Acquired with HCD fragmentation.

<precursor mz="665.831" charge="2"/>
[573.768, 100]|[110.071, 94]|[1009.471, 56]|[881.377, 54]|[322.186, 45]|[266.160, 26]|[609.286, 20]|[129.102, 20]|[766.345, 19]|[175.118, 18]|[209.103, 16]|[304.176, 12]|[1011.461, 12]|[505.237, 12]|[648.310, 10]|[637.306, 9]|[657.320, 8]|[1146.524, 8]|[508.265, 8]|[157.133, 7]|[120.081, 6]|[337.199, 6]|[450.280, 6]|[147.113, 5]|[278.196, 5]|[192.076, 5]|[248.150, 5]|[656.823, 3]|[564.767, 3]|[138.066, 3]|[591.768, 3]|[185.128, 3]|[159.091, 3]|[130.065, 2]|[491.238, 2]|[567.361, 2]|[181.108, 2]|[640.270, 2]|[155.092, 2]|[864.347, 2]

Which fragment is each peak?
| m/z | ion |
|---|---|
| 175.118 | y1 +R |
| 508.265 | y3 +WF |
| 637.306 | y4 +E |
| 766.345 | y5 +E |
| 881.377 | y6 +D |
| 1146.524 | y8 +HK |
| 573.768 | y8²⁺ |
| 609.286 | y9²⁺ +A |
| 185.128 | b2 +LA |
| 322.186 | b3 +H |
| 450.280 | b4 +K |
| 1009.471 | b8 |
| 505.237 | b8²⁺ |
| 491.238 | y3-NH3 |
| 864.347 | y6-NH3 |
| 564.767 | y8-H2O²⁺ |
| 304.176 | b3-H2O |
| 157.133 | a2 |
| 656.823 | p-H2O²⁺ |
| 657.320 | p-NH3²⁺ |
| 181.108 | int AH-CO |
| 209.103 | int AH |
| 266.160 | int HK |
| 337.199 | int AHK |
| 110.071 | immonium H |
| 120.081 | immonium F |
| 159.091 | immonium W |

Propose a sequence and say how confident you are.
LAHKDEEWFR
How sure: confident, 99%